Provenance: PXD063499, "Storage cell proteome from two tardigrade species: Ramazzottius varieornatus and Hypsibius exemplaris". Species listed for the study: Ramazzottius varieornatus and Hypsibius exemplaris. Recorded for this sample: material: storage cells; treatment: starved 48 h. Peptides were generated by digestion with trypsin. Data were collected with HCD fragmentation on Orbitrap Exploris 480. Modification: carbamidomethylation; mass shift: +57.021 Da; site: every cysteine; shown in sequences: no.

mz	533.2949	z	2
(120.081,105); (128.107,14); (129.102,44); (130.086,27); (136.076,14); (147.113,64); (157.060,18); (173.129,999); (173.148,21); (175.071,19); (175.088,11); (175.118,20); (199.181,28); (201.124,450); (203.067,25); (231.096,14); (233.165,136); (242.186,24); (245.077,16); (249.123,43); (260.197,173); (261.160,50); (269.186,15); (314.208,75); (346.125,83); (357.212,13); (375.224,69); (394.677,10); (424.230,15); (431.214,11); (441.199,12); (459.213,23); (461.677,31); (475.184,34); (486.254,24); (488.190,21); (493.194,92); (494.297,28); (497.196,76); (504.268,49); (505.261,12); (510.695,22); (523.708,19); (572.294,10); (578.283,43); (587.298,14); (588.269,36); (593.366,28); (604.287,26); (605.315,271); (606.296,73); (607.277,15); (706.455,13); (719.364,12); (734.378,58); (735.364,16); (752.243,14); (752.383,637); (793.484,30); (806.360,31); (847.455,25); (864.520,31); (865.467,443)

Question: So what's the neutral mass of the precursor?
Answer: M = (m/z − 1.00728) × 2 = 1064.575 Da.

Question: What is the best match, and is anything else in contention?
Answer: SLIFTEDLK [99%]

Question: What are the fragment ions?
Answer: 120.08 is Imm-F, 129.10 is y1-H2O, 130.09 is y1-NH3, 147.11 is y1, 173.13 is a2, 201.12 is b2, 231.10 is int TE, 233.17 is int IF-CO, 242.19 is y2-H2O, 245.08 is int ED, 249.12 is int FT, 260.20 is y2, 261.16 is int IF, 314.21 is b3, 346.13 is int TED, 357.21 is y3-H2O, 375.22 is y3, 424.23 is y7-H2O++, 486.25 is y4-H2O, 493.19 is int FTED, 504.27 is y4, 605.32 is y5, 734.38 is y6-H2O, 735.36 is y6-NH3, 752.38 is y6, 847.46 is y7-H2O, 865.47 is y7

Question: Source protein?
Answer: Pentatricopeptide repeat-containing protein 2, mitochondrial (RvY_10965-1, A0A1D1VEL0, Ramazzottius varieornatus), residues 87 to 95 (other genes whose proteins hold it: 1).

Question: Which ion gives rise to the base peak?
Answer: Ion: a2. m/z: 173.129. Corresponds to the first 2 residues (SL), charge 1+, minus CO.